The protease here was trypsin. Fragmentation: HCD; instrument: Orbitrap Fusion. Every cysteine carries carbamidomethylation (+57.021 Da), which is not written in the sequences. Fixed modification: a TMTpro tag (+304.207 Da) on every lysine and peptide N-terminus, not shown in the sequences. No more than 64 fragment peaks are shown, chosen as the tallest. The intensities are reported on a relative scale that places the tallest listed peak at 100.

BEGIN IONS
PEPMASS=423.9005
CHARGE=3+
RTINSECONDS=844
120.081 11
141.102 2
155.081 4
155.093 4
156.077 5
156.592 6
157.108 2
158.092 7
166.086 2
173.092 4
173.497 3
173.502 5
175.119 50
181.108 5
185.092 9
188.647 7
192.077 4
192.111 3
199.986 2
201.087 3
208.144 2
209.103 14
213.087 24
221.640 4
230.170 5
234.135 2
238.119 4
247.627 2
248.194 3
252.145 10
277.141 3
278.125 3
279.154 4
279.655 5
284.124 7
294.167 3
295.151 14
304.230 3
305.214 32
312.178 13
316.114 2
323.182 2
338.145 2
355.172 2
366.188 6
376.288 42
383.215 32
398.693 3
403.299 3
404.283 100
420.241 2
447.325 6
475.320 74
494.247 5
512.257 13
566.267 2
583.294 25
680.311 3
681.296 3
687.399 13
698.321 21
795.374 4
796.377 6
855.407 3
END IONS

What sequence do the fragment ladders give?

The precursor ion (m/z 423.9005, charge 3+) has a neutral mass of 1268.680 Da.

y ladder (C-terminus first), start = water + proton (19.018):
y1 175.119: +156.101 = R
y2 312.178: +137.059 = H
y3 383.215: +71.037 = A
y4 512.257: +129.042 = E
y5 583.294: +71.037 = A
y6 698.321: +115.027 = D
y7 795.374: +97.053 = P
Step from the last y ion to MH+: 474.31 = a gap, perhaps A + V, or G + L/I, after taking off the terminal +304.21

b series, N-terminal end first, starting from the mass of a proton (1.007):
b1 404.283: +403.276 = V with the terminal +304.21
b2 475.320: +71.037 = A
b4 687.399: +212.079 = a gap, perhaps D + P

Sequence matched: VAPDAEAHR (theoretical mass 1268.680 Da).

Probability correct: 99%
Marked peaks: 404.283 b(1)+, 475.320 b(2)+, 175.119 y(1)+, 376.288 a(1)+, 305.214 whole tag, 383.215 y(3)+, 583.294 y(5)+, 213.087 PD internal, 698.321 y(6)+, 295.151 y(2)-NH3+, 209.103 AH internal, 312.178 y(2)+, 687.399 b(4)+, 512.257 y(4)+, 185.092 PD-CO internal, 158.092 y(1)-NH3+, 284.124 APD internal, 366.188 y(3)-NH3+, 447.325 a(2)+, 156.592 y(2)++, 494.247 y(4)-H2O+, 181.108 AH-CO internal, 173.092 AE-CO internal, 795.374 y(7)+, 681.296 y(6)-NH3+, 294.167 y(2)-H2O+, 192.111 y(3)++, 680.311 y(6)-H2O+, 201.087 AE internal, 247.627 y(4)-H2O++, 338.145 EAH internal, 316.114 DAE internal, 157.108 y(1)-H2O+, 566.267 y(5)-NH3+